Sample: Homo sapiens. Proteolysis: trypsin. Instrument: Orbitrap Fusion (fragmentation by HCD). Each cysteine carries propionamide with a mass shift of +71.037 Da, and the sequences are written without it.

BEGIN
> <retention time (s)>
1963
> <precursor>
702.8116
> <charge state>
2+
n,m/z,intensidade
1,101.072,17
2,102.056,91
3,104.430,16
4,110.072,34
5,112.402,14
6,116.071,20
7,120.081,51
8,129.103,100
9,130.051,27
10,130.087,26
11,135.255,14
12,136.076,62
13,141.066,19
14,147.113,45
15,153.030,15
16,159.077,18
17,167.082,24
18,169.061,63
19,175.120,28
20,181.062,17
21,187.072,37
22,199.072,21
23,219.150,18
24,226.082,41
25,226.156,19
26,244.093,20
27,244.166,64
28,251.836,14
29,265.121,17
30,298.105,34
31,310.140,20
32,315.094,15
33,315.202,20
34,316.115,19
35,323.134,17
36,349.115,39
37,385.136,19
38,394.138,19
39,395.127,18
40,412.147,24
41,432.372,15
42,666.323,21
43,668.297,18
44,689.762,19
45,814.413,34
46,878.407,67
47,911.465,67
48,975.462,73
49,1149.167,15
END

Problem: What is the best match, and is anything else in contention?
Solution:
#1 EGENPPDGFM[Oxidation]APK, probability 99%

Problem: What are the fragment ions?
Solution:
mz,ion
147.113,y1 +K
244.166,y2 +P
315.202,y3 +A
666.323,y6 +GFM[Oxidation]
878.407,y8 +PD
975.462,y9 +P
187.072,b2 +EG
316.115,b3 +E
129.103,y1-H2O
130.087,y1-NH3
226.156,y2-H2O
814.413,y8-CH4SO
911.465,y9-CH4SO
169.061,b2-H2O
298.105,b3-H2O
412.147,b4-H2O
102.056,a1
159.077,a2
226.082,int(EN-H2O)
244.093,int(EN)
310.140,int(PPD)
120.081,imm(F)

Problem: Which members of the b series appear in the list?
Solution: b2 and b3.